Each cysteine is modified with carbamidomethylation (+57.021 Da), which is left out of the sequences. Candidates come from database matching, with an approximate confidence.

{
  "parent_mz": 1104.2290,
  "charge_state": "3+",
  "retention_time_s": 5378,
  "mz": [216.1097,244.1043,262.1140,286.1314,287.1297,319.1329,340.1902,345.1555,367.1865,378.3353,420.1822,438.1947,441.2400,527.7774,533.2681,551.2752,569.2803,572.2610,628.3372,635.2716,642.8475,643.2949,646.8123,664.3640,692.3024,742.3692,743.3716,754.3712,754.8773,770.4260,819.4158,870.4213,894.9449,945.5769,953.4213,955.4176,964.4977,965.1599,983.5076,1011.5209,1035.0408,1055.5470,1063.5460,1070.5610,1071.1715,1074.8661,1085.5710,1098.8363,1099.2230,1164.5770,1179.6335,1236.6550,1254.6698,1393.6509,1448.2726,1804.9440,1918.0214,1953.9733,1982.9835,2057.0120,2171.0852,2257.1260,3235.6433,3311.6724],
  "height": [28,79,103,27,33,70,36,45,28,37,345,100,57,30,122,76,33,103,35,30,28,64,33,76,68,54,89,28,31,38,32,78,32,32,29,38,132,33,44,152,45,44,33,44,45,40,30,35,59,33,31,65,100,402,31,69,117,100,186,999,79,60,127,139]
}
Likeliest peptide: SAQLGDAVQLASLPPAGDILPNKTPCYITGWG (99%)
Modifications: only the fixed ones
Intensity explained: 60%
Bonds covered: 16 of 31
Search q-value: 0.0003
Source protein: Chymotrypsin-like elastase family member 3A (CELA3A, P09093)
Protein positions: 132-163
Organism: Homo sapiens
Measured neutral mass: 3309.665 Da
Order not shown by the fragments: S1-Q3, L4-D6, P14-I19, P21-T24, P25-Y27, T29-G30
Annotation:
ion	m/z
y2	262.1140
b3	287.1297
int. TGW	345.1555
y4	420.1822
int. PPAGD	438.1947
int. PNKT	441.2400
y5	533.2681
b6	572.2610
b7	643.2949
int. PCYITG	692.3024
b8	742.3692
b9	870.4213
y8	953.4213
b10	983.5076
y20++	1085.5710
y22++	1164.5770
b24++	1179.6335
b13-H2O	1236.6550
b13	1254.6698
y12	1393.6509
b19	1804.9440
b20	1918.0214
y19	2057.0120
y21	2257.1260
b31	3235.6433

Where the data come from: The peptides result from digestion with trypsin.